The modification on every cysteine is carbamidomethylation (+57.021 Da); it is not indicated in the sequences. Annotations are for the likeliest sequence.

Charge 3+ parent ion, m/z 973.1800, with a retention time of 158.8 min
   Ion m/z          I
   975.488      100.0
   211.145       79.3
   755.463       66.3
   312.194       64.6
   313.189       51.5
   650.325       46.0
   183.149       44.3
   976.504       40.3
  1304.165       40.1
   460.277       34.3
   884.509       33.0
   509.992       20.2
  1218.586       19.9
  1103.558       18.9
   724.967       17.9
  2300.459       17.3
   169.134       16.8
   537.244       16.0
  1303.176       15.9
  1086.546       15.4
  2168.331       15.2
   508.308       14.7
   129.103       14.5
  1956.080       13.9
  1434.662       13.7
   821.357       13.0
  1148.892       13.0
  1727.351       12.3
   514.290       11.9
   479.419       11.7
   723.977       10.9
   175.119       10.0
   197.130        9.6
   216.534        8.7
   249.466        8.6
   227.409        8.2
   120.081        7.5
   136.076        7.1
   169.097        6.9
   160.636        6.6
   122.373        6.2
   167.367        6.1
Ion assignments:
int. PA	169.10
int. PV-CO	169.13
y1	175.12
a2	183.15
int. PV	197.13
b2	211.15
b3	312.19
int. PSK	313.19
b5	508.31
y5	537.24
y6	650.33
y9	975.49
y10-NH3	1086.55
y10	1103.56
y11	1218.59
y25^2	1303.18
Matches:
#1 PLTPVPSKPPVTPATSQDQPLDLSMGSR selected as M+1	90%
Modifications: none; Chemical formula: C127H210N34O42S; Theoretical neutral mass: 2915.5063 Da; Bonds covered: 9 of 27; Source protein: Histone-lysine N-methyltransferase MECOM (MECOM, Q03112); Location: 753-780; Species: Homo sapiens; Observed mass: 2916.518 Da (M+1 peak); Residues whose order the peaks leave open: P1-L2, P4-V5, P6-Q17, P20-D22, S24-S27

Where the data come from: The sample material stems from Homo sapiens. Experimental condition: strain: HEK293T; material: cells; method: Q Exactive, data-dependent MS/MS. Cleavage enzyme: trypsin. The experiment used HCD for fragmentation.